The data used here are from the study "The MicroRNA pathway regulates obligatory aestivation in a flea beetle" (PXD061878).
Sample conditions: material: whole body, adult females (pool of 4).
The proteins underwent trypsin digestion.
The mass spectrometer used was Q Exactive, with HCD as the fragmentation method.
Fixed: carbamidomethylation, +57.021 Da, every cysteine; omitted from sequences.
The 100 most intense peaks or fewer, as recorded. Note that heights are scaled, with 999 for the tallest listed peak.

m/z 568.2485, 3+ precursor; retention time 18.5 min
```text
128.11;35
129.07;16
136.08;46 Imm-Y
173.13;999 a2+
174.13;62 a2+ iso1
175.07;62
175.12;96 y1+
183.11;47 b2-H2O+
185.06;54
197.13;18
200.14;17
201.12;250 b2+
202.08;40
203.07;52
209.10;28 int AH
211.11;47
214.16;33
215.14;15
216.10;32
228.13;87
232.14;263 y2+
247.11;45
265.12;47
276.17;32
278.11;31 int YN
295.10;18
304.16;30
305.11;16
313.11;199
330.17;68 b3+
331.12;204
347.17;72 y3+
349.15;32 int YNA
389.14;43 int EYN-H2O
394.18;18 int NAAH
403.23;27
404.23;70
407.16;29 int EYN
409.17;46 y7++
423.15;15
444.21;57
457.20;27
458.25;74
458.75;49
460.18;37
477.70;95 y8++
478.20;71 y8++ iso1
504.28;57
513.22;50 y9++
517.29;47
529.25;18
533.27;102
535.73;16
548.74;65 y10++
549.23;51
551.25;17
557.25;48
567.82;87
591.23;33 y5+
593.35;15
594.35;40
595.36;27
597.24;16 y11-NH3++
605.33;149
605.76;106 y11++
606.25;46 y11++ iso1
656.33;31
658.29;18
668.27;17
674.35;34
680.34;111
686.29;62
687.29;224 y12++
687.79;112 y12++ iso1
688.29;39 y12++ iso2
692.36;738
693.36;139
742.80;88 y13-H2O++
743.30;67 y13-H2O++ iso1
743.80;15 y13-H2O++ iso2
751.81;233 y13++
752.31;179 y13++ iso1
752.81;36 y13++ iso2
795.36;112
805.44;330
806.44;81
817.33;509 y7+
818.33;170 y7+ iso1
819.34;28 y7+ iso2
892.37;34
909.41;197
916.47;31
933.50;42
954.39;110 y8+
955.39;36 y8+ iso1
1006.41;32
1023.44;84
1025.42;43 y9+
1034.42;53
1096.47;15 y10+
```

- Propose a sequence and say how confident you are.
  #1 SLEYNAAHPEEDDGR | 99%
Probably co-isolated: LNNDFEQTR [z=2] - b2+ 228.13, y2+ 276.17, y3+ 404.23, b4+ 457.20, y4+ 533.27, y5+ 680.34, y6+ 795.36, y7+ 909.41, y8+ 1023.44